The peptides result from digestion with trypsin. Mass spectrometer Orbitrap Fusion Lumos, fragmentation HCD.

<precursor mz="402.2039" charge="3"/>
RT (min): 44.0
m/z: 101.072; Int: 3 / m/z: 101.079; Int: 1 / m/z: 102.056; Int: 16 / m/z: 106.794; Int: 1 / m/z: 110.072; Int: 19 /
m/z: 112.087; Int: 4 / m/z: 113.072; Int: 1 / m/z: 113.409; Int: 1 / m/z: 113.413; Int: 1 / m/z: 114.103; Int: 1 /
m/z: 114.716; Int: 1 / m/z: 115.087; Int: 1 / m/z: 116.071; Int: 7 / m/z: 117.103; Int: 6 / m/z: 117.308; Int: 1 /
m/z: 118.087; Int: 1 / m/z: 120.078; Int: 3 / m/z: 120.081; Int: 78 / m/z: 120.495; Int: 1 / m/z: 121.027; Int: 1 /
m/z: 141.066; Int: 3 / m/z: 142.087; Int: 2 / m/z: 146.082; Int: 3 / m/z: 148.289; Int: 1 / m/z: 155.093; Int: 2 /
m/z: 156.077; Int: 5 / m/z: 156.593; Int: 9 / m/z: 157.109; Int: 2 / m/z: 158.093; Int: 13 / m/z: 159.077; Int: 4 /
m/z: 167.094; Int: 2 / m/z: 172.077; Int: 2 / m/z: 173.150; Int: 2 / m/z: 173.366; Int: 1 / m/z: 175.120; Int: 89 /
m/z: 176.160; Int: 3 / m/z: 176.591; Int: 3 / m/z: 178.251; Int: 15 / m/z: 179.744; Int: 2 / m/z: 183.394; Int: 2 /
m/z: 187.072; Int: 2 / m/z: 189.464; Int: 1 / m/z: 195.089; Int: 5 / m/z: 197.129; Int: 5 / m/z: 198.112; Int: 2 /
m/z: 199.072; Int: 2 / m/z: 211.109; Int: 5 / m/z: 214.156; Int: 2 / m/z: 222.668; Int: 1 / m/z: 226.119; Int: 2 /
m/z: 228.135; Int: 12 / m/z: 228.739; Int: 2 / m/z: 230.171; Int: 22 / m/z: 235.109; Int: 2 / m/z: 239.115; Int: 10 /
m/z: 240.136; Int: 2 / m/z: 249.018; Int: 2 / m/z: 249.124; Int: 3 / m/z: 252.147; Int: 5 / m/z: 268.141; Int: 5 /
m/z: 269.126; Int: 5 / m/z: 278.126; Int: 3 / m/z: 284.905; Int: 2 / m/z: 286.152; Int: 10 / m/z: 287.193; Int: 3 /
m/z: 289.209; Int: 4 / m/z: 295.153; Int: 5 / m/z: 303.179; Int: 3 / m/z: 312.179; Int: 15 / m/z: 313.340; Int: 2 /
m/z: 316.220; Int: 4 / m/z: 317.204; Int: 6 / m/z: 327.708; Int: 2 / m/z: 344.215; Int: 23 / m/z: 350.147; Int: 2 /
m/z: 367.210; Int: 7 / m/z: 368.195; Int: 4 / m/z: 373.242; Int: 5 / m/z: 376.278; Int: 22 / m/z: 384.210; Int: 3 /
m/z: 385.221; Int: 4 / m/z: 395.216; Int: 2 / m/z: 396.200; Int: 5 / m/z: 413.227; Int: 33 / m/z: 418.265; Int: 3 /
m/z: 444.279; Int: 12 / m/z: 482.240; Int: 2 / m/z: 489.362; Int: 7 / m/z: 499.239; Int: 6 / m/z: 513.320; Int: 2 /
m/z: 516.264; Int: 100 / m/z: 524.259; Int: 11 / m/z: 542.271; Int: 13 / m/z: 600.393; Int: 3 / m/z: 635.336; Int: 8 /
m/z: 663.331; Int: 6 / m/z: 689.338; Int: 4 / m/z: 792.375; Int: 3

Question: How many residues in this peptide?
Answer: Peptide length = 8 residues.

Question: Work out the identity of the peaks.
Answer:
516.264 b3
175.120 y1
120.081 immonium F
413.227 y3
344.215 b1
230.171 intact tag
110.072 immonium H
102.056 immonium E
312.179 y2
542.271 y4
158.093 y1-NH3
524.259 y4-H2O
239.115 TH internal
156.593 y2^2+
635.336 a4
663.331 b4
499.239 b3-NH3
373.242 a2
295.153 y2-NH3
396.200 prec-H2O^3+
316.220 a1
689.338 y5
112.087 immonium R-NH3
792.375 b5
384.210 b2-NH3
395.216 y3-H2O
157.109 y1-H2O
198.112 y3-H2O^2+

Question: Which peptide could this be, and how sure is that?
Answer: {"[TMT6plex]-NGDFETHR": 0.99}

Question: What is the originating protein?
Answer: Carbonic anhydrase (Dhaf_2660, B8FW74), residues 15 to 22.

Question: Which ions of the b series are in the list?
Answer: b1, b3, b4 and b5.

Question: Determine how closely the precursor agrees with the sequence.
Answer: The calculated m/z equals 402.2018; accordingly, the error equals +5.2 ppm.